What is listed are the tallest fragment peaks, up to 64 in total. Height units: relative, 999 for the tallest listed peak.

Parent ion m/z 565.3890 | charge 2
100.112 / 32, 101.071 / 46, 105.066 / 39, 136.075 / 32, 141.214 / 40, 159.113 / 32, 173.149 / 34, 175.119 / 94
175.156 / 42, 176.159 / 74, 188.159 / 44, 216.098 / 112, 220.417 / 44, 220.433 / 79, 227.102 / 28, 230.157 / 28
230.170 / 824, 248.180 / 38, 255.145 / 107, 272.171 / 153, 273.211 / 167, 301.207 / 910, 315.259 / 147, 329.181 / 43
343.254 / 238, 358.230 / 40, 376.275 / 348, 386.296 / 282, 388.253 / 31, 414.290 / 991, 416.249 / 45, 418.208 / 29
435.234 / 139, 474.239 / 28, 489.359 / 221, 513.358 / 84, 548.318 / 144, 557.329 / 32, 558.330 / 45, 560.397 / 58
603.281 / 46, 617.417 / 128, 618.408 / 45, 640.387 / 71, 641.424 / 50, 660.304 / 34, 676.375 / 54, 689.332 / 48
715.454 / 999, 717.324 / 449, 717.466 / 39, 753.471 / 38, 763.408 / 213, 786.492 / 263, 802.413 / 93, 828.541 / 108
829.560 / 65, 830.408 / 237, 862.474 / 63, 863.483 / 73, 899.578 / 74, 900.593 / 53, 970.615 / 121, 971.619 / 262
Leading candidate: [+229.1629]-ALVGAIK[+229.1629]
P(correct): 0.99
Calculated monoisotopic mass: 1128.7636 Da; Precursor error: -0.2 ppm; Share of listed intensity explained: 42%; From protein: Probable membrane transporter protein (DQK91_15415, A0A6P1ZDS7); Position in protein: 70-76; Taxon: Oceanidesulfovibrio marinus; Residues whose order the peaks leave open: none
Ion assignments:
ion	m/z
cleaved tag	230.170
a1	273.211
b1	301.207
y1	376.275
a2	386.296
b2	414.290
y2	489.359
b3	513.358
y3	560.397
y4	617.417

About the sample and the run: This sample is of Oceanidesulfovibrio marinus origin. Sample details: run type: fraction series; strain: CS1; material: cells. Digestion protease: trypsin. Data were collected with HCD fragmentation on Q Exactive Plus.